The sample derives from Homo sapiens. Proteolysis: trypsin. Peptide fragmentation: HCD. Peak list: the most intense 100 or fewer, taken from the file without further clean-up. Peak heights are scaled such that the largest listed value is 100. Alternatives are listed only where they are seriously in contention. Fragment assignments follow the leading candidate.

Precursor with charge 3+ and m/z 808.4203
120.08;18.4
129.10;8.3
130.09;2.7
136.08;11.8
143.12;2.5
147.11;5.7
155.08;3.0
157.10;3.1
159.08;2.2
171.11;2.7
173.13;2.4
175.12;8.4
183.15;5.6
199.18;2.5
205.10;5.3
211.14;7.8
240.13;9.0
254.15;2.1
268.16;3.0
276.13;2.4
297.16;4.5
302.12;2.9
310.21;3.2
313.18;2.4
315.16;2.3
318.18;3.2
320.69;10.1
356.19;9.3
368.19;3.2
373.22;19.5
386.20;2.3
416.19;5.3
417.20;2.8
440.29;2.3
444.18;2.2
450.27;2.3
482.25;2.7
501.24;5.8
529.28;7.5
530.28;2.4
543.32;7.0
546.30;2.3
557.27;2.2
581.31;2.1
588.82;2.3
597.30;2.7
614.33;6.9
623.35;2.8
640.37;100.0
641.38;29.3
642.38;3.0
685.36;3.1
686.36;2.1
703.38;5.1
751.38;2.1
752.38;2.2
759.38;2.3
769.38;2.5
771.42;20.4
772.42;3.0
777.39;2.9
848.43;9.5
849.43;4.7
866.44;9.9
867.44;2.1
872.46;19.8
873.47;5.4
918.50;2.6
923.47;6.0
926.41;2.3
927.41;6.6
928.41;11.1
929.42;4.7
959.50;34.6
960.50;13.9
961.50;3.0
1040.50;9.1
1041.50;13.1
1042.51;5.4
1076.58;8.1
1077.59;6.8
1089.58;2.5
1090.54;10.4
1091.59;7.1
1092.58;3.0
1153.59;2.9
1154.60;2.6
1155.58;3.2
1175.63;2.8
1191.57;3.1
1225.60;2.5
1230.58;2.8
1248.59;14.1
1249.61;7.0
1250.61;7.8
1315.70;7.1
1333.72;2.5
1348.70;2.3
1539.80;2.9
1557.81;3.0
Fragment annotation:
175.12	y(1)
373.22	y(3)
543.32	y(5)
640.37	y(6)
320.69	y(6)++
771.42	y(7)
872.46	y(8)
959.50	y(9)
1090.54	y(10)
1191.57	y(11)
1248.59	y(12)
1557.81	y(15)
159.08	b(2)
315.16	b(4)
386.20	b(5)
703.38	b(8)
866.44	b(9)
1076.58	b(11)
1175.63	b(12)
1333.72	b(14)
356.19	y(3)-NH3
623.35	y(6)-NH3
1230.58	y(12)-H2O
1539.80	y(15)-H2O
240.13	b(3)-H2O
297.16	b(4)-H2O
368.19	b(5)-H2O
685.36	b(8)-H2O
848.43	b(9)-H2O
1315.70	b(14)-H2O
129.10	internal-VG-CO
143.12	internal-GL-CO
155.08	internal-PG
157.10	internal-VG
171.11	internal-GL
183.15	internal-PL-CO
205.10	internal-GF
211.14	internal-PL
268.16	internal-PGL
276.13	internal-AGF
310.21	internal-PLV
318.18	internal-GFL
120.08	F immonium
136.08	Y immonium
641.38	y(6) 13C
642.38	y(6) 13C2
686.36	b(8)-H2O 13C
772.42	y(7) 13C
849.43	b(9)-H2O 13C
867.44	b(9) 13C
873.47	y(8) 13C
960.50	y(9) 13C
961.50	y(9) 13C2
1077.59	b(11) 13C
Proposed peptides:
  ASVGAGFLYPLVGTMSTMPGLPTR (very high, 99%)
PTMs: none
Molecular formula: C109H175N27O31S2
Calculated monoisotopic mass: 2422.2389 Da
Explained intensity: 73%
Backbone bonds with an ion: 16 of 23
From protein: C-1-tetrahydrofolate synthase, cytoplasmic (MTHFD1, P11586)